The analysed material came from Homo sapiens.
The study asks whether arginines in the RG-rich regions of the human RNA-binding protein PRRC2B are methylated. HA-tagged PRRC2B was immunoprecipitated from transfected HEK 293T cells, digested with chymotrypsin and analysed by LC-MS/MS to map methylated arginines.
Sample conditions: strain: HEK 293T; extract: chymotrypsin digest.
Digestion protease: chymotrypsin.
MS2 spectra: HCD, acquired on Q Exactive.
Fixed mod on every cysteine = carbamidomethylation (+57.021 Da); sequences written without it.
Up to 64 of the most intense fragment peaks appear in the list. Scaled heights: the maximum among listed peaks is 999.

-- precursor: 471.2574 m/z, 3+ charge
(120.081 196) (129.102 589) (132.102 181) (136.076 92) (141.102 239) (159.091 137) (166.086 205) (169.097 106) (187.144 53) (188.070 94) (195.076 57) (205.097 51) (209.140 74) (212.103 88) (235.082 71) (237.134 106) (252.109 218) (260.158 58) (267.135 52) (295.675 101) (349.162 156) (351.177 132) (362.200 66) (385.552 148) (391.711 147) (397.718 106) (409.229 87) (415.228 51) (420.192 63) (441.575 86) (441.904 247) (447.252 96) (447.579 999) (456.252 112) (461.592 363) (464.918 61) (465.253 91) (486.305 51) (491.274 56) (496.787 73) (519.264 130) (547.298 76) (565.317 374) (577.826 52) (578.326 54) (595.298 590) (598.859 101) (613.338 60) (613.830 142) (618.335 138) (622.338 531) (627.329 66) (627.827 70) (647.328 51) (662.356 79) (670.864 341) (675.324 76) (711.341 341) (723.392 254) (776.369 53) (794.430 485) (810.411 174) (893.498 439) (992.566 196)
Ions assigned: 205.097 is y1 +W, 595.298 is y4 +SRF, 723.392 is y5 +K, 362.200 is y5++, 794.430 is y6 +A, 397.718 is y6++, 893.498 is y7 +V, 447.252 is y7++, 992.566 is y8 +V, 496.787 is y8++, 565.317 is y9++ +H, 622.338 is y10++ +N, 415.228 is y10+++, 670.864 is y11++ +P, 447.579 is y11+++, 169.097 is b2 +AP, 519.264 is b5 +NHV, 618.335 is b6 +V, 613.338 is y10-H2O++, 613.830 is y10-NH3++, 662.356 is y11-NH3++, 141.102 is a2, 491.274 is a5, 465.253 is parent-H2O+++, 209.140 is int. HV-CO, 212.103 is int. PN, 237.134 is int. HV, 252.109 is int. NH, 349.162 is int. PNH, 351.177 is int. NHV, 547.298 is int. PNHVV, 120.081 is Imm-F, 159.091 is Imm-W
Top hit: APNHVVAKSRFW
Estimated probability: 0.99
Modified residues: none
Molecular formula: C66H98N20O15
Monoisotopic mass: 1410.7521 Da
Share of listed intensity explained: 63%
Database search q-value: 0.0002
Protein: Large ribosomal subunit protein eL20 (RPL18A, Q02543)
Protein's organism: Homo sapiens
Order not shown by the fragments: S9-F11